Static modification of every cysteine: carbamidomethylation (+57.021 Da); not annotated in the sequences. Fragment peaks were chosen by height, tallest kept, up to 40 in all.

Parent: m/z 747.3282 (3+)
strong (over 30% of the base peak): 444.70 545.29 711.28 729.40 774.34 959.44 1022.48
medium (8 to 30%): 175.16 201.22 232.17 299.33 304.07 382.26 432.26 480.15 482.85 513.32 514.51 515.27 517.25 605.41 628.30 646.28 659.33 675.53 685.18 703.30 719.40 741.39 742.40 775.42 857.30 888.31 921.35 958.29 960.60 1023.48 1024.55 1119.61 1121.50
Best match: DIFHDLM[Oxidation]ACVTM[Oxidation]DNLQER, probability 99%
PTMs: oxidation on M7 and oxidation on M12; Elemental formula: C92H146N26O33S3; Theoretical neutral mass: 2238.9708 Da; Precursor error: -3.6 ppm; Matched intensity: 55%; Protein: SLIT-ROBO Rho GTPase-activating protein 2 (SRGAP2, O75044); Organism: Homo sapiens; Precursor neutral mass: 2238.963 Da; Residues whose order the peaks leave open: D1-H4
Fragment ions: {"y1": 175.16, "y2": 304.07, "y3": 432.26, "y4": 545.29, "y5": 659.33, "y6": 774.34, "y7": 921.35, "y8": 1022.48, "y9": 1121.50, "b4": 513.32, "b5": 628.30, "b6": 741.39, "b7": 888.31, "b7^2": 444.70, "b8": 959.44, "b8^2": 480.15, "b9": 1119.61, "a2": 201.22, "y6 13C": 775.42, "b8 13C": 960.60, "y8 13C": 1023.48}

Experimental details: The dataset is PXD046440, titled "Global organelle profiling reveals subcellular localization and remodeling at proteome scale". Species listed for the study: Homo sapiens and Human coronavirus OC43. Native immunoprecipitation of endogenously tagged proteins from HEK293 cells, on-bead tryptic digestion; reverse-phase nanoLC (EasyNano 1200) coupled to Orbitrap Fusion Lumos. Sample details: strain: HEK293; material: cells. The protein sample was treated with trypsin for digestion. Mass spectrometer Orbitrap Fusion Lumos, fragmentation HCD. The fragment scans are low resolution (about ±0.5 m/z).